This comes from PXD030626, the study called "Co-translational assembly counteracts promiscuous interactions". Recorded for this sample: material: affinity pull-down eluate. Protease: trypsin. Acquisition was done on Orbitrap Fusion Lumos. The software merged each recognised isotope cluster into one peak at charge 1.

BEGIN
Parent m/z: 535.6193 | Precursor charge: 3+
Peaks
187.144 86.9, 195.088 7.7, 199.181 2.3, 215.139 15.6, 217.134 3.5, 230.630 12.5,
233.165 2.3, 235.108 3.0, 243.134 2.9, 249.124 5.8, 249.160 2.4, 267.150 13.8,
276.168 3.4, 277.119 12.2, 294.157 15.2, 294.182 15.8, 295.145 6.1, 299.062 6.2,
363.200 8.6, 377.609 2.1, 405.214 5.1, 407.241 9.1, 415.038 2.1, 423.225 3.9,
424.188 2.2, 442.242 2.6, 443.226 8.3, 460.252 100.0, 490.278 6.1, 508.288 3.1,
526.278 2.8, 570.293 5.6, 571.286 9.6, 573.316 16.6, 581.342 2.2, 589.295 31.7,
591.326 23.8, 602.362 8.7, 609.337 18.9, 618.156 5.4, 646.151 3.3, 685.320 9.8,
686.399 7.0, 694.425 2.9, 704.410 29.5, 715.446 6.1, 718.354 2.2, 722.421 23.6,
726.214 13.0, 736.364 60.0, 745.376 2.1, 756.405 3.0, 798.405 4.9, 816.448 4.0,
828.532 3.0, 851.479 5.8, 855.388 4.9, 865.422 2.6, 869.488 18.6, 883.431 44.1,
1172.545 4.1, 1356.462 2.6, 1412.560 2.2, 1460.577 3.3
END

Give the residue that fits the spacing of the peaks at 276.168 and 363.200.
The interval measures 87.032 and matches serine (S), residue mass 87.032.

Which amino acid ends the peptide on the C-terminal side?
Residue: arginine (R).

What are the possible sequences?
1) GHVITTIFFEPSTR, very strong, 99%

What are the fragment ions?
ion	m/z
int(IT-CO)	187.14
b2	195.09
int(IT)	215.14
y4++	230.63
int(FE-CO)	249.12
int(FF-CO)	267.15
y2	276.17
int(FE)	277.12
b3	294.16
int(FF)	295.15
y3	363.20
b4	407.24
int(FFE)	424.19
y4-H2O	442.24
y4-NH3	443.23
y4	460.25
b5-H2O	490.28
b5	508.29
y5-H2O	571.29
a6	581.34
y5	589.30
b6-H2O	591.33
b6	609.34
a7	694.43
b7-H2O	704.41
y6-H2O	718.35
b7	722.42
y6	736.36
b8-H2O	851.48
y7-H2O	865.42
b8	869.49
y7	883.43